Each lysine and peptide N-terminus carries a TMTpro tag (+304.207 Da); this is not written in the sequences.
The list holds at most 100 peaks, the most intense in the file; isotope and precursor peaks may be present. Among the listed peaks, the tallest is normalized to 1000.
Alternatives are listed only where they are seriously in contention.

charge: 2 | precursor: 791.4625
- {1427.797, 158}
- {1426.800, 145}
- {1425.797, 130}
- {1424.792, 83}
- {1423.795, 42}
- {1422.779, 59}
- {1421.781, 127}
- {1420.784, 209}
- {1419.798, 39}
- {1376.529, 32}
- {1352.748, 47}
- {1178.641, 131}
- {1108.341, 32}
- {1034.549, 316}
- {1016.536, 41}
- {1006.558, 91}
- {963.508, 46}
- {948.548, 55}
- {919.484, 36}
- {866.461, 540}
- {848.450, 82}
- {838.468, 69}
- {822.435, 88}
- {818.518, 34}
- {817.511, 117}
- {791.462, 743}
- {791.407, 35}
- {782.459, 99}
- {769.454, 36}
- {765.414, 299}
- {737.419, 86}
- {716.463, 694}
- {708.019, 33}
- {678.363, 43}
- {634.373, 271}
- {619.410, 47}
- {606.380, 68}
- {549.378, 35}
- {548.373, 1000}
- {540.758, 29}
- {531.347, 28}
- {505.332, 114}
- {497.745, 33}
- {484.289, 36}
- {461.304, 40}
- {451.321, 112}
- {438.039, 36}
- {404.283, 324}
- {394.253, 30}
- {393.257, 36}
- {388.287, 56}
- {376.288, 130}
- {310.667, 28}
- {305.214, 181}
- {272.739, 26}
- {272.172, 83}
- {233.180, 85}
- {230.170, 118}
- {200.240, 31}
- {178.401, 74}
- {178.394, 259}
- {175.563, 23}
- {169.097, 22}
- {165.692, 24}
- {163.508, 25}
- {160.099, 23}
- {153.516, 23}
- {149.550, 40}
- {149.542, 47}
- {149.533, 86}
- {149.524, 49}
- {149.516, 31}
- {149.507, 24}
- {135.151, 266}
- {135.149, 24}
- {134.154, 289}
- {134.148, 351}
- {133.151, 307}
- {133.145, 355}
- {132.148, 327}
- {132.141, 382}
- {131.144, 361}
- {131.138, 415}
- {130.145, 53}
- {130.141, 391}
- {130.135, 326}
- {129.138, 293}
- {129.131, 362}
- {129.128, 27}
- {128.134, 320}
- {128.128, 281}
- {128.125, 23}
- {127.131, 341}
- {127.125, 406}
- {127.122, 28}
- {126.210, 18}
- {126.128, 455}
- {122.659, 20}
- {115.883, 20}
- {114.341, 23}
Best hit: VTQ[Deamidated]MTPAPK
ID confidence: confident, 99%
Matched intensity: 81% | Backbone bonds with an ion: 8 of 8 | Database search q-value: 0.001 | Protein match: Large ribosomal subunit protein eL36B (RPL36B, O14455) | Residues: 17-25 | Order not fixed by the main ion series: none
Assigned peaks: 126.128 (reporter ion), 127.122 (reporter ion), 127.125 (reporter ion), 127.131 (reporter ion), 128.125 (reporter ion), 128.128 (reporter ion), 128.134 (reporter ion), 129.128 (reporter ion), 129.131 (reporter ion), 129.138 (reporter ion), 130.135 (reporter ion), 130.141 (reporter ion), 130.145 (reporter ion), 131.138 (reporter ion), 131.144 (reporter ion), 132.141 (reporter ion), 132.148 (reporter ion), 133.145 (reporter ion), 133.151 (reporter ion), 134.148 (reporter ion), 134.154 (reporter ion), 135.149 (reporter ion), 135.151 (reporter ion), 169.097 (internal PA), 305.214 (cleaved tag), 376.288 (a(1)), 404.283 (b(1)), 451.321 (y(1)), 505.332 (b(2)), 531.347 (y(2)-NH3), 548.373 (y(2)), 549.378 (y(2) M+1), 606.380 (a(3)), 619.410 (y(3)), 634.373 (b(3)), 716.463 (y(4)), 737.419 (a(4)), 765.414 (b(4)), 782.459 (parent-H2O++), 791.462 (parent++), 817.511 (y(5)), 818.518 (y(5) M+1), 838.468 (a(5)), 848.450 (b(5)-H2O), 866.461 (b(5)), 948.548 (y(6)), 963.508 (b(6)), 1006.558 (a(7)), 1016.536 (b(7)-H2O), 1034.549 (b(7)), 1178.641 (y(8))

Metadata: This one is from Saccharomyces cerevisiae. Recorded for this sample: strain: W303; material: cells; genotype: wild type; medium: YEPD (yeast extract, peptone, glucose); method: TMT isobaric labelling. Protein digestion was performed with trypsin. Precursors were fragmented using HCD.